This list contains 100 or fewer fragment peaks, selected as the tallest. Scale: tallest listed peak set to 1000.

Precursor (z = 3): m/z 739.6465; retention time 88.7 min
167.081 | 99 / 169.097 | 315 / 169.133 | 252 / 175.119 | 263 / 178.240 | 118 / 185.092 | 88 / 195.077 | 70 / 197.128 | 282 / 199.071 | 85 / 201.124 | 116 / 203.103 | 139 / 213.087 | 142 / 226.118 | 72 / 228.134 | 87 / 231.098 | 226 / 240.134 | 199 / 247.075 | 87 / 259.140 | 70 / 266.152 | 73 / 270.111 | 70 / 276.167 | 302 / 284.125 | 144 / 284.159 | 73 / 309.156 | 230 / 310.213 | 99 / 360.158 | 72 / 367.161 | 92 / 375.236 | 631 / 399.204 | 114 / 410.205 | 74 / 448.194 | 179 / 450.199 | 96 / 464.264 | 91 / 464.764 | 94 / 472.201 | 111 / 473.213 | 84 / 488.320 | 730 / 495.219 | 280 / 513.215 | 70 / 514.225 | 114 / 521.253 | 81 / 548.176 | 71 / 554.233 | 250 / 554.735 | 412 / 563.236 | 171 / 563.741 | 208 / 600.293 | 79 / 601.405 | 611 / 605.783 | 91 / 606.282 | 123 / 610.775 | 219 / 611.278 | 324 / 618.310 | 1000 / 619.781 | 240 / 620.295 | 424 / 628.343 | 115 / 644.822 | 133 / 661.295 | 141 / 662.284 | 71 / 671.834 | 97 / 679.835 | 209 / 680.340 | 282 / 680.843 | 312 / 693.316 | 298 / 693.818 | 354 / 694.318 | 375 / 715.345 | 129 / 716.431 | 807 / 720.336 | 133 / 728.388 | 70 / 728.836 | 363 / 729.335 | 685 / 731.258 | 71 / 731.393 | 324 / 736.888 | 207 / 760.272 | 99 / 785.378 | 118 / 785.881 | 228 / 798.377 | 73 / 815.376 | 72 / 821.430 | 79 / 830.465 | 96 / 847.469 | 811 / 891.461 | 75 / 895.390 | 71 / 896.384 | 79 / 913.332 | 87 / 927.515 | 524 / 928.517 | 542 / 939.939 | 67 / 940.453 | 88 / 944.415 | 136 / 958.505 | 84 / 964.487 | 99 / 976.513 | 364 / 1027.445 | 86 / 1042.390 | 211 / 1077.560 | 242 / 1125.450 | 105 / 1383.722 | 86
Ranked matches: {"[Gln->pyro-Glu]-QSLNS[Phospho]PS[Phospho]PGETEMDLLVTR": "strong", "[Gln->pyro-Glu]-QS[Phospho]LNSPS[Phospho]PGETEMDLLVTR": "very weak"}
Elemental formula: C86H143N23O39P2S; Calculated mass: 2215.9109 Da; Precursor error: +3.0 ppm; Bonds covered: 11 of 18; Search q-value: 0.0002; Neutral mass: 2215.918 Da
Fragment annotation (top candidate):
* 175.119 = y1
* 199.071 = b2
* 259.140 = y2-17
* 276.167 = y2
* 284.125 = PGE internal
* 284.159 = a3
* 360.158 = MDL internal
* 375.236 = y3
* 488.320 = y4
* 495.219 = b5-98
* 548.176 = PS[Phospho]PGE internal
* 601.405 = y5
* 671.834 = y12-18^2
* 680.843 = y12^2
* 716.431 = y6
* 847.469 = y7
* 958.505 = y8-18
* 976.513 = y8
* 1042.390 = b10-98
* 1077.560 = y9

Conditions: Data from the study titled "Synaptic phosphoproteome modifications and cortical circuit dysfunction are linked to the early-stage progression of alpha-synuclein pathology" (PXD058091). Sample species: Mus musculus. Sample details: strain: C57; material: sensorimotor cortex homogenate; treatment: monomeric alpha-synuclein (control); time: 3 months post-injection; extract: phosphopeptide enrichment (PolyMAC). The peptides result from digestion with trypsin. The peptide ions were fragmented by HCD; the mass spectrometer was Orbitrap Fusion Lumos.